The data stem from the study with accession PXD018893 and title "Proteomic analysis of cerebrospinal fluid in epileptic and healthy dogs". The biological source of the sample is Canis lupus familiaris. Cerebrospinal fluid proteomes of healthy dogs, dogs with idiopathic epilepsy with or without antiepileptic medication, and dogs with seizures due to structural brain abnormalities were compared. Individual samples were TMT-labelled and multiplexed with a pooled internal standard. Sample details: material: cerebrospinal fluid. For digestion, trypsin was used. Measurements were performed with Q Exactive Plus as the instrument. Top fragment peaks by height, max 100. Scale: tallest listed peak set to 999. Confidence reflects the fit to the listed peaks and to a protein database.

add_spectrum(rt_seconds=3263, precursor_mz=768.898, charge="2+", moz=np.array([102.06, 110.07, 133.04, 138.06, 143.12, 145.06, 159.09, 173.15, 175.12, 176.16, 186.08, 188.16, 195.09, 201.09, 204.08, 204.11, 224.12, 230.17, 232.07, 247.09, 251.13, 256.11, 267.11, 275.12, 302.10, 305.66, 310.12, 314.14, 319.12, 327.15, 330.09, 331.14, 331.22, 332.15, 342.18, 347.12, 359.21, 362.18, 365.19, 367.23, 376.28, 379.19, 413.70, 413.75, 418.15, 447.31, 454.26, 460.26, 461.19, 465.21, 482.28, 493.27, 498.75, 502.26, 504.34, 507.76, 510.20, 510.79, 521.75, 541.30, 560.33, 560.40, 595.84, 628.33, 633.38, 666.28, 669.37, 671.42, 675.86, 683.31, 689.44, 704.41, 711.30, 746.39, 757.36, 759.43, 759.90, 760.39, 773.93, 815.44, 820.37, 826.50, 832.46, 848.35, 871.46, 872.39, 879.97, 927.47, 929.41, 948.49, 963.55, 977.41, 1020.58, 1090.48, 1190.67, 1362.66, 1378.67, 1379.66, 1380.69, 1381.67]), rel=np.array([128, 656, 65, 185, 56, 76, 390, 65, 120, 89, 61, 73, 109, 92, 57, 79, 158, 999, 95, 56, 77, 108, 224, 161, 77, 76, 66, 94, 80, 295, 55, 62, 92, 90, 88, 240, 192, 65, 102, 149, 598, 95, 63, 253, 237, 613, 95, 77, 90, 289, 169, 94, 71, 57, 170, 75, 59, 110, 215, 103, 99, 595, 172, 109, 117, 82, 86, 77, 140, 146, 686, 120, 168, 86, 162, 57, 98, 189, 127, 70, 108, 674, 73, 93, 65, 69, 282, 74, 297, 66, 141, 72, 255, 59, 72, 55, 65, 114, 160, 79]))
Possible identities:
1) WC[Carbamidomethyl]AVGHHEIAK[TMT6plex] (very high)
Modifications: carbamidomethylation on C2 and a TMT 6/10/11-plex tag on K11; Elemental formula: C66[13C]4H106N19[15N]O17S; Matched intensity: 59%; Bond coverage: 10 of 10; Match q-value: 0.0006; Measured neutral mass: 1535.781 Da; Order not fixed by the main ion series: none
Peak annotations: 102.06 [imm. E], 110.07 [imm. H], 133.04 [imm. C(cam)], 159.09 [imm. W], 195.09 [int. GH], 230.17 [intact tag], 232.07 [int. C[Carbamidomethyl]A], 267.11 [int. HE], 275.12 [int. HH], 319.12 [a2], 331.14 [int. C[Carbamidomethyl]AV], 332.15 [int. GHH], 347.12 [b2], 365.19 [int. AVGH], 376.28 [y1], 413.75 [y5++], 418.15 [b3], 447.31 [y2], 461.19 [int. GHHE], 482.28 [y6++], 510.79 [y7++], 560.33 [y8++], 560.40 [y3], 595.84 [y9++], 671.42 [y4-H2O], 675.86 [y10++], 683.31 [a6], 689.44 [y4], 711.30 [b6], 759.90 [p-H2O++], 760.39 [p-NH3++], 820.37 [a7], 826.50 [y5], 848.35 [b7], 963.55 [y6], 977.41 [b8], 1020.58 [y7], 1090.48 [b9]